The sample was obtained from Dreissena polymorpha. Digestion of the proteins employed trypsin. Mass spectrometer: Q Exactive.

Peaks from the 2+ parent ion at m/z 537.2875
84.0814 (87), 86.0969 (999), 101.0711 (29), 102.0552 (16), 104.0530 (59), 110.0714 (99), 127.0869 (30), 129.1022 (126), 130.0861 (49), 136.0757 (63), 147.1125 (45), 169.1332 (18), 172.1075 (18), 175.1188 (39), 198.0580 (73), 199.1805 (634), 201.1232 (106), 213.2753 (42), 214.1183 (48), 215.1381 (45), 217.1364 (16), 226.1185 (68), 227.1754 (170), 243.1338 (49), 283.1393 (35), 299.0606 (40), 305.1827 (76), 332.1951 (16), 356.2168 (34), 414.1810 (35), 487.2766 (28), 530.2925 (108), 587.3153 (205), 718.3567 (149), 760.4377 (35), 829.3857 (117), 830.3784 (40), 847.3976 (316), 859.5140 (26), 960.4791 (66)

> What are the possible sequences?
IIEMGPQGTK, 99%

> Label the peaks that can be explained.
- 84.0814: K-NH3 immonium
- 86.0969: L/I immonium
- 101.0711: Q immonium
- 102.0552: E immonium
- 104.0530: M immonium
- 129.1022: y1-H2O
- 130.0861: y1-NH3
- 147.1125: y1
- 199.1805: a2
- 215.1381: int IE-CO
- 226.1185: int PQ
- 227.1754: b2
- 243.1338: int IE
- 283.1393: int GPQ
- 305.1827: y3
- 356.2168: b3
- 414.1810: int MGPQ
- 530.2925: y5
- 587.3153: y6
- 718.3567: y7
- 829.3857: y8-H2O
- 830.3784: y8-NH3
- 847.3976: y8
- 960.4791: y9

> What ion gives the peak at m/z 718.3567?
The ion y7 gives the peak at m/z 718.3567; it corresponds to the last 7 residues (MGPQGTK), charge 1+.

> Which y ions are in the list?
y1, y3, y5, y6, y7, y8 and y9.